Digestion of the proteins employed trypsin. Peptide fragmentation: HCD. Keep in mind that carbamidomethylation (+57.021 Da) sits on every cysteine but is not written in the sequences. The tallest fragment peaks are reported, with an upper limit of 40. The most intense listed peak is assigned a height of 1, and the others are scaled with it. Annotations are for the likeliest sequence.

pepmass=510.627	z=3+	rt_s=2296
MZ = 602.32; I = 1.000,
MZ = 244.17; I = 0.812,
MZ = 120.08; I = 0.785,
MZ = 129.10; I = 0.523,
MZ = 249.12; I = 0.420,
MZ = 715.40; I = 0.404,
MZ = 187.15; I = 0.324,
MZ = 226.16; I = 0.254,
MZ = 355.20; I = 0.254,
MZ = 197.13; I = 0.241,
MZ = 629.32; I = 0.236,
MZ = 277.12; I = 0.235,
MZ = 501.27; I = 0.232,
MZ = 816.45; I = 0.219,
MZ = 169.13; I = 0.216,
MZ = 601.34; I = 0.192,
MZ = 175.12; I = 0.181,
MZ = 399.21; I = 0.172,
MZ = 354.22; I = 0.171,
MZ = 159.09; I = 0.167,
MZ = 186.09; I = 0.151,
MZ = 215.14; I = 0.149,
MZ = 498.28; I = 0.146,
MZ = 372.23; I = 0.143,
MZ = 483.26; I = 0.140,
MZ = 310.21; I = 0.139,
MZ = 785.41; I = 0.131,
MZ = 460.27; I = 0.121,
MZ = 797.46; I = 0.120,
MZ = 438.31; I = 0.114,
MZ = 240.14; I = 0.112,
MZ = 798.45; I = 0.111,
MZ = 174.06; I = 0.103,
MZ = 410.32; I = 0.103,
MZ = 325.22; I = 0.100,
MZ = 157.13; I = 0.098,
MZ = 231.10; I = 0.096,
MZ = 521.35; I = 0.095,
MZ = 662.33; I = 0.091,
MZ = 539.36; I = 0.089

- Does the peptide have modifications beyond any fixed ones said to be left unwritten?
  None.

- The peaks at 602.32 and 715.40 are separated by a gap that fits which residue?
  A residue mass of 113.08, that of leucine or isoleucine (L/I), matches the observed gap of 113.08.

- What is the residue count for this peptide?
  It has 13 residues.

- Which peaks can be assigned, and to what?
  120.08 -> imm(F); 129.10 -> y1-18; 169.13 -> internal-PV-28; 187.15 -> internal-LT-28; 197.13 -> internal-PV; 215.14 -> internal-LT; 226.16 -> y2-18; 231.10 -> internal-TE; 244.17 -> y2; 249.12 -> a2; 277.12 -> b2; 310.21 -> internal-PVL; 325.22 -> internal-KPV; 354.22 -> y3-18; 355.20 -> y3-17; 372.23 -> y3; 438.31 -> internal-KPVL; 483.26 -> y4-18; 501.27 -> y4; 601.34 -> b5; 602.32 -> y5; 715.40 -> y6; 797.46 -> b7-18; 798.45 -> b7-17; 816.45 -> y7

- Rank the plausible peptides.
  1) FEKPVLTLTEQPK, 99%

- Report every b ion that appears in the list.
  b2 and b5.

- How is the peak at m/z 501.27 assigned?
  The peak at m/z 501.27 belongs to y4, i.e. the last 4 residues (EQPK), charge 1+.